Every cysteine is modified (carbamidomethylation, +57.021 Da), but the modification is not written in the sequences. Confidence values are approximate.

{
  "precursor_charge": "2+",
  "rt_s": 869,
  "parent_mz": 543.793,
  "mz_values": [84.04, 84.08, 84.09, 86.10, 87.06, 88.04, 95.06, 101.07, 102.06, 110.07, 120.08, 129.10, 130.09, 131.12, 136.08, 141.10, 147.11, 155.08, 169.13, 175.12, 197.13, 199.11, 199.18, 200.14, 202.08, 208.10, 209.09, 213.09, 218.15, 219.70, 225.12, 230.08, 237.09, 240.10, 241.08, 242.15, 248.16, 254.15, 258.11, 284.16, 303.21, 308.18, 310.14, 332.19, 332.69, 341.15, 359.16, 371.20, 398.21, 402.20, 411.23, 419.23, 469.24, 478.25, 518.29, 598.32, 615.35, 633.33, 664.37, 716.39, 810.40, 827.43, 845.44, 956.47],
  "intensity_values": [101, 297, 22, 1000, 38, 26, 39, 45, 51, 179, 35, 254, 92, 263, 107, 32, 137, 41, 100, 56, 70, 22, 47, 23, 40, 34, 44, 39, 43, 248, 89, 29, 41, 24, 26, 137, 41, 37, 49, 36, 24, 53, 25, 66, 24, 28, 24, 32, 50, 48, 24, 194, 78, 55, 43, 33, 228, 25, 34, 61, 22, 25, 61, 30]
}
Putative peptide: IQETPVSNAK
Probability correct: 99%
Modified residues: none | Calculated monoisotopic mass: 1085.5717 Da | Intensity explained: 69% | Backbone bonds with an ion: 8 of 9 | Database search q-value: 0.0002 | Protein: Signal peptide peptidase (PF3D7_1457000, Q8IKQ9) | Neutral mass: 1085.571 Da | Residues the ladder does not order: I1-Q2
Explained peaks: [(147.11, "y1+"), (218.15, "y2+"), (332.19, "y3+"), (419.23, "y4+"), (518.29, "y5+"), (615.35, "y6+"), (308.18, "y6++"), (845.44, "y8+"), (242.15, "b2+"), (371.20, "b3+"), (129.10, "y1-H2O+"), (130.09, "y1-NH3+"), (200.14, "y2-H2O+"), (402.20, "y4-NH3+"), (598.32, "y6-NH3+"), (827.43, "y8-H2O+"), (956.47, "y9-NH3+"), (478.25, "y9-H2O++"), (225.12, "b2-NH3+"), (169.13, "PV-CO internal"), (197.13, "PV internal"), (199.11, "TP internal"), (202.08, "SN internal"), (240.10, "QE-H2O internal"), (258.11, "QE internal"), (284.16, "PVS internal"), (341.15, "QET-H2O internal"), (359.16, "QET internal"), (469.24, "PVSNA internal"), (84.04, "Imm-E-H2O"), (84.08, "Imm-K-NH3"), (86.10, "Imm-L/I"), (87.06, "Imm-N"), (101.07, "Imm-Q"), (102.06, "Imm-E")]

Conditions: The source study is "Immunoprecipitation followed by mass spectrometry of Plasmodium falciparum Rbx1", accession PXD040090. The sample was sourced from Plasmodium falciparum 3D7. Conditions of this sample: genotype: episomal PfRbx1-myc expression; treatment: Myc-Trap immunoprecipitation; extract: anti-Myc immunoprecipitate eluate. Enzyme: trypsin. Spectra from Q Exactive HF, fragmentation method HCD.